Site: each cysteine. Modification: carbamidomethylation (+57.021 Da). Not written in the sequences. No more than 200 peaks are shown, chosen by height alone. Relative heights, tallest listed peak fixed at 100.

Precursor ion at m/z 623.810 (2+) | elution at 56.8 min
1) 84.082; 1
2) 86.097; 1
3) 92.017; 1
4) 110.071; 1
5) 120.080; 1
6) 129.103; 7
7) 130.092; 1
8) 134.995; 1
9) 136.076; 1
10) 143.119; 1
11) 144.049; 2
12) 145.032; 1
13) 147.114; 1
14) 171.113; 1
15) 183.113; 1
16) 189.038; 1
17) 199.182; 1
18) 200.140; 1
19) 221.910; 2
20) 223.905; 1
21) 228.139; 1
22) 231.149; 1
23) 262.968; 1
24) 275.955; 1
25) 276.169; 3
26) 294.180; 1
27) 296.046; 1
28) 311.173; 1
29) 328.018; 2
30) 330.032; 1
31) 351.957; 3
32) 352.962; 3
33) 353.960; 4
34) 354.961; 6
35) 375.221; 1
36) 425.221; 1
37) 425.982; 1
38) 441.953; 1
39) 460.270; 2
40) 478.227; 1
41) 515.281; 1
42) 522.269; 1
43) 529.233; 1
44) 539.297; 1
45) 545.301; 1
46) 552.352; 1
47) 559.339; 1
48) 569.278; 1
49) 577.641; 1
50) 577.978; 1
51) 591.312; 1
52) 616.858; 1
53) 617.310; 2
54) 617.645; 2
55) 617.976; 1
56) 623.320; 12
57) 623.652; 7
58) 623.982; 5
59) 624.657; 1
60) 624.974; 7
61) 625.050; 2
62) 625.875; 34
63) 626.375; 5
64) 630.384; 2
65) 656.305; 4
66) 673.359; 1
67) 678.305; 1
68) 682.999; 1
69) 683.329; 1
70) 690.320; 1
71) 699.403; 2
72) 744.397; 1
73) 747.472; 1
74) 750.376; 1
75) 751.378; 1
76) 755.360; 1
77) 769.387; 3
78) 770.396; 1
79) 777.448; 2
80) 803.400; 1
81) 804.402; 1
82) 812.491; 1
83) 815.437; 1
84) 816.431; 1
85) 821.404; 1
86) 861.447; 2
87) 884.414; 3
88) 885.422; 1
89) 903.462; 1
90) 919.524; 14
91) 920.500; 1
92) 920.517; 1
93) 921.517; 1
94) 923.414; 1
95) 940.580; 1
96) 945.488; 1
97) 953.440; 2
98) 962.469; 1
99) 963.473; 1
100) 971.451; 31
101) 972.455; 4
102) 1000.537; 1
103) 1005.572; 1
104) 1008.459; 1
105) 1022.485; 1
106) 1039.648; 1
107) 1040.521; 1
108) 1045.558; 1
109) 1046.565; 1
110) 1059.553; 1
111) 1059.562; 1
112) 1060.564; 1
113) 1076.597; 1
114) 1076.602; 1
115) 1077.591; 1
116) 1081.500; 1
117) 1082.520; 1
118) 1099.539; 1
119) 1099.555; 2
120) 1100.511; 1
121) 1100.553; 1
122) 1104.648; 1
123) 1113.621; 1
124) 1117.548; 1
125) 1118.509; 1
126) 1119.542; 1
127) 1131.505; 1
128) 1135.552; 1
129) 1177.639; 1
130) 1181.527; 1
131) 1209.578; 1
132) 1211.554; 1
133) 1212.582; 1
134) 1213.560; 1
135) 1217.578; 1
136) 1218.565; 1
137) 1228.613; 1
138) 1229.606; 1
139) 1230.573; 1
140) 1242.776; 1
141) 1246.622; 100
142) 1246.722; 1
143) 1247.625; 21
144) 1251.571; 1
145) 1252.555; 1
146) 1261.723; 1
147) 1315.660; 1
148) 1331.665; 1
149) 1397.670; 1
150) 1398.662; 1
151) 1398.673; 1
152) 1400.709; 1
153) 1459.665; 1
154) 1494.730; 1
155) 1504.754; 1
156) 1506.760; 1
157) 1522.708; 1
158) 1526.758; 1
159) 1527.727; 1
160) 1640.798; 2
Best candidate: FKSDISGSMFK (confidence 99%)
Molecular formula: C56H87N13O17S
Calculated monoisotopic mass: 1245.6064 Da
Explained intensity: 18%
Measured neutral mass: 1245.605 Da
Order taken from the database: G7-S8
Ions assigned: 84.08 (imm K-NH3), 86.10 (imm L/I), 120.08 (imm F), 129.10 (y(1)-H2O), 147.11 (y(1)), 276.17 (b(2)), 294.18 (y(2)), 425.22 (y(3)), 478.23 (b(4)), 569.28 (y(5)), 591.31 (b(5)), 656.31 (y(6)), 769.39 (y(7)), 770.40 (y(7) isotope), 884.41 (y(8)), 885.42 (y(8) isotope), 953.44 (b(9)), 971.45 (y(9)), 972.46 (y(9) isotope), 1082.52 (y(10)-NH3), 1099.56 (y(10)), 1100.51 (b(10)), 1100.55 (y(10) isotope)

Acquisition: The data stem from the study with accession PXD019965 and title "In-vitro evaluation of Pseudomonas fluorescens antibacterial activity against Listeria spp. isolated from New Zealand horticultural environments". The origin of the sample is Pseudomonas fluorescens. Experimental condition: material: cells; medium: BHI broth; time: 24 h growth; extract: whole-cell lysate, tryptic digest. Proteins were proteolysed with trypsin. MS instrument: TripleTOF 6600.